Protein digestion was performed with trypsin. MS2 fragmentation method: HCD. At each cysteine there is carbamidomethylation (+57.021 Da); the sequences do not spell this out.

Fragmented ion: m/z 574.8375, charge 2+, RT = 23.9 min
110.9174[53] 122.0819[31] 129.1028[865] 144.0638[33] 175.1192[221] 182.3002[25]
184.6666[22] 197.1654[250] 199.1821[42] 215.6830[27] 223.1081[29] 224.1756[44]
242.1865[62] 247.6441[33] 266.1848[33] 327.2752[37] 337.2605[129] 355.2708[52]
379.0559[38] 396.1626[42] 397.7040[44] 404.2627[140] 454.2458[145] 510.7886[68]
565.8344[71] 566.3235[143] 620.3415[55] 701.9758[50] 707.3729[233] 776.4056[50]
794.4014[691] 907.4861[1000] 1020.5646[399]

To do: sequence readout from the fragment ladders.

From precursor m/z 574.8375 and charge 2+, the neutral mass comes to 1147.660 Da.

The y-ion series, read from the C-terminus, with a start of 19.018 (water plus a proton):
y1 175.1192: +156.1014 = R
y3 404.2627: +229.1435 = possibly K + T
y5 620.3415: +216.0788 = possibly D + T, or E + S
y6 707.3729: +87.0314 = S
y7 794.4014: +87.0285 = S
y8 907.4861: +113.0847 = L/I
y9 1020.5646: +113.0785 = L/I
The whole peptide (MH+) lies 128.10 above the last y ion, matching K

Stepping through the b ions from the N-terminus, beginning from a proton (1.007):
b2 242.1865: +241.1792 = possibly K + L/I
b3 355.2708: +113.0843 = L/I

What the steps support is KLLSS(216.0788 Da)(229.1435 Da)R; they leave the rest open. Leu and Ile weigh the same, so both are written L.

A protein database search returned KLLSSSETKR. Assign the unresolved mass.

216.0788 = SE (calculated 216.075)
229.1435 = TK (calculated 229.143)
The whole peptide comes to 1147.656 Da, against 1147.660 measured.

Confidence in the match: 99%
Peak annotations: {"y1": 175.1192, "b2-H2O": 224.1756, "b2": 242.1865, "a3": 327.2752, "b3-H2O": 337.2605, "b3": 355.2708, "y7++": 397.7040, "y3": 404.2627, "y8++": 454.2458, "y9++": 510.7886, "precursor-H2O++": 565.8344, "precursor-NH3++": 566.3235, "y5": 620.3415, "y6": 707.3729, "y7": 794.4014, "y8": 907.4861, "y9": 1020.5646}